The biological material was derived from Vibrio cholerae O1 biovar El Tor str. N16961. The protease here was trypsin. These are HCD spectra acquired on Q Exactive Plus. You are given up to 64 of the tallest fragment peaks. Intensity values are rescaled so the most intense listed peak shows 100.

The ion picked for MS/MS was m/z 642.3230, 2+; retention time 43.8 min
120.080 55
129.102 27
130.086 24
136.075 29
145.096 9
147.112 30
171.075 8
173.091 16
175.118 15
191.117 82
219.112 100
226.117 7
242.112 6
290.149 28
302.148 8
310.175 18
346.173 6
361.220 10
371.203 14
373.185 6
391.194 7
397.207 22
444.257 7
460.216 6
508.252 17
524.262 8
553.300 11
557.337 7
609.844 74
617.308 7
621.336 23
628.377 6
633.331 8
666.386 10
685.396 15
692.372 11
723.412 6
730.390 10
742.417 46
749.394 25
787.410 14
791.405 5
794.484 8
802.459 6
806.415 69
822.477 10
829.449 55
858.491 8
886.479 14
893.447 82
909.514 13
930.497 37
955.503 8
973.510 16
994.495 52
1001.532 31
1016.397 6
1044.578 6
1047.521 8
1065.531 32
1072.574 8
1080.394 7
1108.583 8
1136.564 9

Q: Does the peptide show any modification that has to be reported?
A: The answer is yes: oxidation on M10.

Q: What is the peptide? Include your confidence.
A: AFATSGGAIM(+15.99)SVR, 0.99

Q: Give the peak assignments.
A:
175.118: y1
361.220: y3
508.252: y4
621.336: y5
692.372: y6
749.394: y7
806.415: y8
893.447: y9
994.495: y10
1065.531: y11
219.112: b2
290.149: b3
391.194: b4
444.257: y4-CH4SO
557.337: y5-CH4SO
628.377: y6-CH4SO
685.396: y7-CH4SO
742.417: y8-CH4SO
829.449: y9-CH4SO
930.497: y10-CH4SO
1001.532: y11-CH4SO
1047.521: y11-H2O
524.262: y11-H2O²⁺
373.185: b4-H2O
460.216: b5-H2O
191.117: a2
145.096: internal AT-CO
173.091: internal AT
120.080: imm(F)

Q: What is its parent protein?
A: Uncharacterized protein (VC_2499, Q9KP76), residues 135 to 147.

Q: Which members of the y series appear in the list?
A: y1, y3, y4, y5, y6, y7, y8, y9, y10 and y11.